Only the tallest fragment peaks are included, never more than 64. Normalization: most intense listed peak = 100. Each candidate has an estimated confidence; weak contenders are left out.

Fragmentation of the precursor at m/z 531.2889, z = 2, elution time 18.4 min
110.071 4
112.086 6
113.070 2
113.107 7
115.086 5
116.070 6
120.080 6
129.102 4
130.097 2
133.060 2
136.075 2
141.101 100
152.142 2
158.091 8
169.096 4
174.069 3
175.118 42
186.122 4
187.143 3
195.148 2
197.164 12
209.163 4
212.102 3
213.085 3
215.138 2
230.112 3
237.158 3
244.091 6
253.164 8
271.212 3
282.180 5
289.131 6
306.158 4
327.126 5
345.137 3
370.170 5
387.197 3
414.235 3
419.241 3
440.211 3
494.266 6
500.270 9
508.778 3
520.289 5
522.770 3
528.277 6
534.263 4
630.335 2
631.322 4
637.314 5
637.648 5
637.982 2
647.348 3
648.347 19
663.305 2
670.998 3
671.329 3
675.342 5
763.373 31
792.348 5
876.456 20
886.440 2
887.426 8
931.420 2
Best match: (cam)-KLDQTIMR [75%]; K(cam)LDQTIMR [15%]
Positional isomers that this scan does not fully resolve.
Measured neutral mass: 1060.563 Da
Interpreted peaks (best match):
  175.118 y1+
  763.373 y6+
  876.456 y7+
  648.347 y5+
  158.091 y1-NH3+
  289.131 y2-NH3+
  112.086 imm R-NH3
  520.289 y4+
  282.180 b2-NH3+
  327.126 int. DQT-H2O
  306.158 y2+
  631.322 y5-NH3+
  186.122 b1+
  271.212 a2+
  414.235 b3+
  345.137 int. DQT
  419.241 y3+
  630.335 y5-H2O+

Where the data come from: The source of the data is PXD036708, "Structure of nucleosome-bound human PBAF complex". The sample was obtained from Homo sapiens. Experimental condition: strain: Expi293F; material: purified recombinant PBAF complex bound to acetylated nucleosome; treatment: DSS cross-linking with ADP-BeF3. Cleavage enzyme: trypsin. MS2 spectra: HCD, acquired on Q Exactive.